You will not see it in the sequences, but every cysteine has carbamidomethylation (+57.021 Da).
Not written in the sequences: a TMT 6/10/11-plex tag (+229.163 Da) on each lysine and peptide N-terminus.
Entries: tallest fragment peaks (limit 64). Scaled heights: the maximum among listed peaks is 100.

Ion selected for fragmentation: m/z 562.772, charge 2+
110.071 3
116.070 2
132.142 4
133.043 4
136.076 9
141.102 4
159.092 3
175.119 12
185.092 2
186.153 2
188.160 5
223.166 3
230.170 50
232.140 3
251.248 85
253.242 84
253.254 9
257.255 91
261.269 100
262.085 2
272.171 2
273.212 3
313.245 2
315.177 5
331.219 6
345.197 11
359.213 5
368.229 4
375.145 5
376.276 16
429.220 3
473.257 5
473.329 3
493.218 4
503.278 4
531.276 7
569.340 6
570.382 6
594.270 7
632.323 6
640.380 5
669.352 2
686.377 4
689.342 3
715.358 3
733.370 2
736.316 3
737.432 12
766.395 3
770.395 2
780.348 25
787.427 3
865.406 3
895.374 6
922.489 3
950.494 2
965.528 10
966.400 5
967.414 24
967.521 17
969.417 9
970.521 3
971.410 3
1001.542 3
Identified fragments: 175.12: y1; 232.14: y2; 493.22: y4; 594.27: y5; 780.35: y6; 345.20: b1; 531.28: b2; 632.32: b3; 733.37: b4; 375.15: y3-NH3; 715.36: b4-H2O; 503.28: a2; 133.04: C(cam) immonium; 159.09: W immonium; 230.17: tag ion
Peptide: DWTTCGR (0.90)
Formula: C44[13C]4H74N13[15N]O15S; Theoretical neutral mass: 1123.5283 Da; Share of listed intensity explained: 20%; Bond coverage: 6 of 6; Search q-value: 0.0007; Order not shown by the fragments: none

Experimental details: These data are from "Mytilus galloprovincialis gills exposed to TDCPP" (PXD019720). Species sampled: Mytilus galloprovincialis. The digest was prepared with trypsin. MS used: LTQ Orbitrap Elite.